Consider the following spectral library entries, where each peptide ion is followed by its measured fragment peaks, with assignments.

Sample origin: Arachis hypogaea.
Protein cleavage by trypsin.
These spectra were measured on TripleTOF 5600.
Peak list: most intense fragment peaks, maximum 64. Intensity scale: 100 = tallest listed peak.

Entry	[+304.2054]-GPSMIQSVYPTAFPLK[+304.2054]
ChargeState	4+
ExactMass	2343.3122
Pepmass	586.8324
[110.070,16%]
[136.073,57%] Imm-Y
[139.084,10%]
[141.094,14%]
[143.096,21%]
[145.097,16%]
[147.105,19%]
[159.106,15%]
[175.116,10%]
[181.094,45%]
[183.143,23%]
[198.084,12%]
[199.107,12%]
[201.177,43%]
[203.179,17%]
[205.186,13%]
[219.194,32%]
[221.190,17%]
[252.136,23%]
[253.077,15%]
[255.082,22%]
[305.209,18%] whole tag
[311.168,9%]
[315.159,9%]
[326.148,8%]
[330.184,8%]
[344.152,10%]
[362.227,42%]
[421.243,8%]
[451.292,19%]
[451.316,100%] y1
[463.278,18%]
[518.328,15%] a3
[528.301,21%] b3-18
[528.320,19%]
[546.310,19%]
[546.326,33%] b3
[548.356,15%]
[564.381,10%]
[564.396,20%] y2
[564.414,21%]
[576.360,19%]
[601.328,10%]
[609.369,9%]
[649.342,16%]
[649.372,10%]
[659.337,9%] b4-18
[659.371,15%]
[661.439,19%]
[661.452,16%] y3
[661.468,51%]
[677.338,19%]
[677.359,36%] b4
[677.378,22%]
[677.396,19%]
[790.453,22%] b5
[792.466,9%]
[808.504,10%]
[836.483,11%]
[987.508,11%]
[987.512,15%] b7-18
[1005.556,11%]
[1077.642,9%] y7
[1104.619,12%] b8
Estimated probability: 99%

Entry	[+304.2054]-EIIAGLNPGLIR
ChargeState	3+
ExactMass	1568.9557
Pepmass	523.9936
[141.094,4%]
[143.101,2%]
[143.115,7%]
[145.096,2%]
[145.108,2%]
[147.107,3%]
[155.079,11%] PG internal
[156.112,2%]
[158.090,3%] y1-17
[171.109,2%]
[175.116,15%] y1
[185.127,2%] IA internal
[195.075,2%]
[199.182,2%]
[201.180,6%]
[212.103,5%] NP internal
[219.192,3%]
[235.072,3%]
[240.170,3%]
[242.149,2%] IAG internal
[268.165,13%] PGL internal
[269.123,2%] NPG internal
[271.175,5%] y2-17
[285.153,3%] GLN internal
[288.201,4%] y2
[305.202,2%]
[305.208,4%]
[353.259,3%]
[381.250,3%] PGLI internal
[382.209,2%] GLNP internal
[401.289,3%] y3
[406.259,7%] a1
[418.292,2%]
[433.251,3%]
[434.253,100%] b1
[451.317,2%]
[458.312,15%] y4
[519.340,10%] a2
[538.323,3%]
[538.339,6%] y5-17
[538.362,3%]
[547.337,61%] b2
[555.359,3%] y5
[555.364,50%]
[617.393,2%]
[632.426,2%] a3
[635.354,4%]
[652.376,3%] y6-17
[660.420,16%] b3
[660.448,4%]
[661.408,2%]
[669.403,15%] y6
[669.426,4%]
[670.387,2%]
[680.367,3%]
[731.455,7%] b4
[782.492,2%] y7
[782.511,2%]
[788.485,14%] b5
[839.480,5%]
[839.520,16%] y8
[910.553,17%] y9
[910.588,3%]
[911.575,2%]
Estimated probability: 99%

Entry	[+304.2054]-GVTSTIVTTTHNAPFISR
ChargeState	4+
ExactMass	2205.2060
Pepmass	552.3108
[110.070,50%] Imm-H
[136.073,61%]
[141.095,52%]
[143.101,54%]
[145.102,45%]
[147.107,34%]
[159.100,18%]
[163.111,18%]
[175.118,55%] y1
[185.090,20%]
[189.087,17%]
[201.180,100%]
[203.182,36%]
[205.191,16%]
[215.117,16%]
[217.133,16%]
[219.191,71%]
[221.188,17%]
[304.223,12%]
[305.206,29%]
[305.212,54%] whole tag
[314.138,12%]
[323.220,13%]
[362.235,91%] b1
[390.296,13%]
[418.297,90%]
[420.239,11%]
[433.306,32%] a2
[451.304,42%]
[451.321,68%]
[460.241,20%]
[460.259,22%]
[461.297,53%] b2
[461.318,19%]
[468.272,50%]
[501.334,12%]
[502.314,11%]
[518.324,16%]
[519.349,22%]
[538.363,15%]
[544.338,11%] b3-18
[559.321,30%]
[580.362,18%]
[619.347,13%] y5
[619.367,37%]
[632.433,20%]
[672.398,45%]
[672.431,12%]
[677.407,16%]
[677.421,24%]
[678.373,18%]
[690.380,13%]
[690.401,16%] y6
[706.403,13%]
[732.405,14%] b5-18
[804.448,17%] y7
[845.463,17%]
[941.494,16%] y8
[1063.642,23%] b8
[1192.683,21%]
[1321.736,21%]
[1322.702,14%]
[1343.720,16%] y12
[1531.864,14%]
Estimated probability: 99%

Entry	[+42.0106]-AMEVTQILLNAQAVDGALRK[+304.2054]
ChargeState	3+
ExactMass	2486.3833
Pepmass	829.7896
[104.048,28%]
[110.065,12%]
[136.072,16%]
[141.090,11%]
[169.090,12%]
[183.110,11%]
[186.082,14%]
[199.174,13%]
[201.178,33%]
[203.179,11%]
[214.153,11%]
[217.096,11%]
[219.183,18%]
[227.172,20%]
[228.131,12%]
[230.109,33%]
[230.121,10%]
[242.147,10%]
[245.093,56%] b2
[255.084,13%]
[257.092,15%]
[259.086,25%]
[259.098,18%]
[261.087,57%]
[305.208,13%]
[312.155,16%]
[314.144,17%] NAQ internal
[330.163,12%]
[343.198,21%] TQI internal
[374.137,100%] b3
[416.270,10%] y5-17^2
[418.297,17%]
[451.312,31%] y1
[473.199,22%] b4
[473.215,31%]
[522.350,14%]
[556.252,32%] b5-18
[574.259,28%] b5
[621.389,10%]
[733.451,15%]
[831.548,13%] y5-17
[832.511,17%]
[836.993,16%] y13^2
[837.016,10%]
[837.531,11%]
[848.549,21%]
[848.552,17%]
[848.572,28%] y5
[848.591,22%]
[848.612,11%]
[859.526,10%]
[893.554,12%] y14^2
[963.615,24%]
[1062.682,11%]
[1133.662,12%]
[1133.697,13%] y8
[1133.732,19%]
[1261.808,11%]
[1332.793,15%] y10
[1332.800,13%]
[1446.829,14%] y11
[1446.892,20%]
[1559.946,28%] y12
[2015.208,20%] y16
Estimated probability: 99%